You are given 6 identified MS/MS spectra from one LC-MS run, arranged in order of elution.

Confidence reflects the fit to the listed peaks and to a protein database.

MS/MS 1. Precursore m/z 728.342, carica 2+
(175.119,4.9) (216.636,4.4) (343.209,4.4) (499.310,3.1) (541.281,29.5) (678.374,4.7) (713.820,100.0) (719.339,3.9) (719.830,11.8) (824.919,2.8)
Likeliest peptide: MQDSTAGHERPAR
Reliability: probable
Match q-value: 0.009
Source protein: Methylenetetrahydrofolate reductase (FRAAL3686, Q0RJI3)
Residues the ladder does not order: M1-D3, S4-E9, P11-A12
Fragment ions:
mz,ion
541.281,y10++
719.830,p-NH3++
175.119,y1
343.209,y3
719.339,p-H2O++
499.310,y4

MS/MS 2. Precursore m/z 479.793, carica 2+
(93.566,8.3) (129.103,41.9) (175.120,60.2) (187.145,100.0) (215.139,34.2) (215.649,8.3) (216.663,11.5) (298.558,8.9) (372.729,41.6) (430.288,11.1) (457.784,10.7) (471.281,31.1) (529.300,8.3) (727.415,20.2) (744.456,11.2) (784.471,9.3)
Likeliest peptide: TIAKDVRR
Reliability: probable
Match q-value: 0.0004
Source protein: DNA gyrase subunit A (gyrA, Q0RUP1)
Residues the ladder does not order: T1-I2, A3-D5, V6-R7
Fragment ions:
mz,ion
187.145,a2
175.120,y1
372.729,y6++
215.139,b2
471.281,p-NH3++
744.456,y6
430.288,y3
784.471,b7
529.300,b5

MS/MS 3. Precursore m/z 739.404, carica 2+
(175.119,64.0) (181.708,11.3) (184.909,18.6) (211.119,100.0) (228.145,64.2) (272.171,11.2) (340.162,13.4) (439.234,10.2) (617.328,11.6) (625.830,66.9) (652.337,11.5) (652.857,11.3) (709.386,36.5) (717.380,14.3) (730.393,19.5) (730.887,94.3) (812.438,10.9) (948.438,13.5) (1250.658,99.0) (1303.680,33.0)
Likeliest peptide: ARPGGGAVTQLSHAR
Reliability: probable
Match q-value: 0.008
Source protein: Phosphomethylpyrimidine synthase (thiC, Q0RSJ3)
Residues the ladder does not order: A1-R2, P3-G5, G6-V8, T9-A14
Fragment ions:
mz,ion
211.119,b2-NH3
1250.658,y13
730.887,p-NH3++
625.830,y13++
228.145,b2
175.119,y1
1303.680,b14
730.393,p-H2O++
340.162,internal PGGGA
617.328,y13-NH3++
652.337,b14++
812.438,y7
439.234,b5

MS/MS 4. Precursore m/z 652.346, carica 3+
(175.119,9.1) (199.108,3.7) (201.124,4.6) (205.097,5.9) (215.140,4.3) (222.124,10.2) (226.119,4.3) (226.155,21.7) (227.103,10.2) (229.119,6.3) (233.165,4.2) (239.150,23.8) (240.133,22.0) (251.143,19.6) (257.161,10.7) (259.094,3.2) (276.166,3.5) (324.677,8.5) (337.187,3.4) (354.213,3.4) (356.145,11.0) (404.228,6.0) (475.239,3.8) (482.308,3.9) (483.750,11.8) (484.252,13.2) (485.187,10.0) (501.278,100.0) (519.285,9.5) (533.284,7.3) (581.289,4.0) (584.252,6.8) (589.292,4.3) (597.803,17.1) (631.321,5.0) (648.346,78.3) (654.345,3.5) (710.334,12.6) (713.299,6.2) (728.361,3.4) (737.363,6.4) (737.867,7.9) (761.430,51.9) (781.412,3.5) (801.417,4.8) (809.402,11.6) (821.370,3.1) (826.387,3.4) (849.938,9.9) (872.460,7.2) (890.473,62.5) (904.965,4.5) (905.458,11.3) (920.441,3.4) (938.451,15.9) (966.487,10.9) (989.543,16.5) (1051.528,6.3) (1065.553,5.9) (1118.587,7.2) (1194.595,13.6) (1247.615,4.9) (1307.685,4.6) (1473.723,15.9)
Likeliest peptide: KQPKPEEEVEIFPQTR
Reliability: confident
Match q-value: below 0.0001
Source protein: Phytanoyl-CoA dioxygenase family protein (FRAAL6244, Q0RCF8)
Residues the ladder does not order: K1-Q2, P5-E6
Fragment ions:
mz,ion
501.278,y4
648.346,y5
890.473,y7
761.430,y6
239.150,b2-H2O
240.133,b2-NH3
226.155,internal PK
251.143,y4++
597.803,b10++
989.543,y8
1473.723,y12
1194.595,b10
484.252,y4-NH3
710.334,internal PKPEEE
483.750,b8++
905.458,y15-NH3++
356.145,internal PEE
966.487,b8
257.161,b2
227.103,internal PE
485.187,internal PEEE
849.938,y14++
175.119,y1
324.677,y5++
737.867,y12++ isotope
533.284,b9++
872.460,y7-H2O
1118.587,y9
584.252,internal PEEEV
737.363,y12++
229.119,internal EV
713.299,internal PEEEVE
404.228,y3
1065.553,b9
631.321,y5-NH3
1247.615,y10
801.417,y13++
201.124,internal EV-CO
1307.685,b11
904.965,y15-H2O++
226.119,internal QP
589.292,b10-NH3++
581.289,internal PKPEE
482.308,b4
475.239,b8-NH3++
199.108,internal PE-CO
654.345,b11++
276.166,y2
337.187,b3-NH3
354.213,b3
728.361,y12-H2O++
259.094,internal EE

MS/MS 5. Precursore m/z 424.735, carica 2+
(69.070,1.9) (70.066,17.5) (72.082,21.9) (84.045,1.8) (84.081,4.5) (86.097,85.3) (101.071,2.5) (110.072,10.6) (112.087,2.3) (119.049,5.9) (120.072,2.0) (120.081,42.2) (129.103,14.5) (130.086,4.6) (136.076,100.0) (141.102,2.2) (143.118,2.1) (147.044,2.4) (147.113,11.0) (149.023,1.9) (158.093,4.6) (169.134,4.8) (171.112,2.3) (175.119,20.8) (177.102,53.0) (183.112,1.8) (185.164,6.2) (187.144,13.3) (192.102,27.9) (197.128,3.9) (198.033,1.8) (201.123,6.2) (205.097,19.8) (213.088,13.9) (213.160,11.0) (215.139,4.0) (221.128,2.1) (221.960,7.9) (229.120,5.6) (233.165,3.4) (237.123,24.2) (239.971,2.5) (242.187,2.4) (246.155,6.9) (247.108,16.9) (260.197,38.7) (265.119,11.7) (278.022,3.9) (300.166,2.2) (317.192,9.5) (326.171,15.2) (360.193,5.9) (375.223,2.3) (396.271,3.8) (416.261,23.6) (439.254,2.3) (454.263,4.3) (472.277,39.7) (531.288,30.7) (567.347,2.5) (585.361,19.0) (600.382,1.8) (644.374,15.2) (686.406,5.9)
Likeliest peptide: GFLDVAAR
Reliability: confident
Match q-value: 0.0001
Source protein: DUF4139 domain-containing protein (FRAAL0646, Q0RSY4)
Residues the ladder does not order: G1-F2
Fragment ions:
mz,ion
86.097,L/I immonium
177.102,a2
120.081,F immonium
531.288,y5
416.261,y4
72.082,V immonium
175.119,y1
205.097,b2
644.374,y6
317.192,y3
246.155,y2
158.093,y1-NH3
112.087,R-NH3 immonium

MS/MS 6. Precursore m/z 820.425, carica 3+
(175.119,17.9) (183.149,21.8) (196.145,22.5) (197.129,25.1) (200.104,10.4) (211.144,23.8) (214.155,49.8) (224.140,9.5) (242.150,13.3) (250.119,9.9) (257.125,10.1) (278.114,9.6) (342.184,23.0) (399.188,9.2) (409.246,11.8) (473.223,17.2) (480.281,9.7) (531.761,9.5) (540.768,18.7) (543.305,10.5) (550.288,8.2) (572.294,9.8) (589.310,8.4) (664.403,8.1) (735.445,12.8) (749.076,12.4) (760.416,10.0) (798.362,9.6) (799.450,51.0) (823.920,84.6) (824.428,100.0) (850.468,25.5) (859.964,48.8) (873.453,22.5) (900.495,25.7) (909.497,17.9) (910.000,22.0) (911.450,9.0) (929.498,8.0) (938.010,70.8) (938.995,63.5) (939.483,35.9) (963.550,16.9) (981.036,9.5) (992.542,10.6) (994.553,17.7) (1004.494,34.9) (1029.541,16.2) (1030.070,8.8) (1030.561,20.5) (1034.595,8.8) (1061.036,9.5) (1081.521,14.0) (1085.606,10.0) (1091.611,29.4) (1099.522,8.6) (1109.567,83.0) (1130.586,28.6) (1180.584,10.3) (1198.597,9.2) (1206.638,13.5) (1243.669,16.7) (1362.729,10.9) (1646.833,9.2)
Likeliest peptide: QIPLMMVPYWDVEAAAAEIRR
Reliability: probable
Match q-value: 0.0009
Source protein: Amidohydrolase-related domain-containing protein (FRAAL3237, Q0RKS4)
Residues the ladder does not order: Q1-I2, P8-D11, V12-R20
Fragment ions:
mz,ion
824.428,y14++ isotope
823.920,y14++
1109.567,y19++
214.155,a2
1004.494,y17++
342.184,internal PLM
873.453,y15++
175.119,y1
473.223,internal PLMM
242.150,b2
543.305,y10++
1085.606,y10
572.294,internal PLMMV
224.140,b2-H2O
1061.036,y18++
1646.833,y14
Probable co-eluting peptide: NYGVDVTIVEFLDR (2+), giving b2 278.114, y8 992.542, y9 1091.611, y10 1206.638, y12 1362.729

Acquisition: Origin (species): Frankia alni ACN14a. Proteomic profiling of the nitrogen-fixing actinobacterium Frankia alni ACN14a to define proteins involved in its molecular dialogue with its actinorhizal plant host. Protein digestion was performed with trypsin. MS/MS acquired on Q Exactive.